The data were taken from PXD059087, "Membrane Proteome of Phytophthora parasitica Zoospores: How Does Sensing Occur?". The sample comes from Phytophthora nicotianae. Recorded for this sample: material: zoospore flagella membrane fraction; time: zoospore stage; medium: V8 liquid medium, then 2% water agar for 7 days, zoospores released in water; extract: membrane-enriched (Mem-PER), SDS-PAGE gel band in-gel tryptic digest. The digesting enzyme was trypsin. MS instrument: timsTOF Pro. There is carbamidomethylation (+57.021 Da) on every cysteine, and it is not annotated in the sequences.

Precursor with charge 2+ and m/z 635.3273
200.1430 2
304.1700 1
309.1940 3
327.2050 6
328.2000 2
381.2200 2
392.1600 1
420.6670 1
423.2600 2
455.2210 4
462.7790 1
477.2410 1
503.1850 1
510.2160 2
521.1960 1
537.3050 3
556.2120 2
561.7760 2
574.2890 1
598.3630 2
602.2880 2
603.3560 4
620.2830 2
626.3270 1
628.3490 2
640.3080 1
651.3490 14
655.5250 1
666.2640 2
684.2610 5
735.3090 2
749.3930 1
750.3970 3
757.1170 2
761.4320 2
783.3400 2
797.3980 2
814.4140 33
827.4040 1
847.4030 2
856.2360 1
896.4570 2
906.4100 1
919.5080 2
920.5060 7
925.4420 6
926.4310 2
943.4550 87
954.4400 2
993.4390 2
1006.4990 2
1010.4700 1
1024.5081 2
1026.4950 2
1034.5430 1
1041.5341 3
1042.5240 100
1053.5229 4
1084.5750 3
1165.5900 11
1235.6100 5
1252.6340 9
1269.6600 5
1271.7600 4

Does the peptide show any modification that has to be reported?
The answer is no.

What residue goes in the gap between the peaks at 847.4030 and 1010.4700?
Subtraction gives 163.0670, which matches the residue mass of tyrosine (Y) (163.0633).

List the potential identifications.
NLVEYNNYLK
Estimated probability: 0.99

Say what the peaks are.
- 423.2600: y3 +YLK
- 537.3050: y4 +N
- 651.3490: y5 +N
- 814.4140: y6 +Y
- 943.4550: y7 +E
- 1042.5240: y8 +V
- 327.2050: b3 +NLV
- 847.4030: b7
- 1010.4700: b8 +Y
- 925.4420: y7-H2O
- 926.4310: y7-NH3
- 1024.5081: y8-H2O
- 309.1940: b3-H2O
- 602.2880: b5-NH3
- 993.4390: b8-NH3
- 200.1430: a2
- 626.3270: precursor-H2O²⁺
- 1269.6600: precursor
- 392.1600: internal YNN

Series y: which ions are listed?
y3, y4, y5, y6, y7 and y8.

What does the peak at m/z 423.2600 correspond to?
The peak at m/z 423.2600 belongs to y3, i.e. the last 3 residues (YLK), charge 1+.

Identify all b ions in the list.
b3, b7 and b8.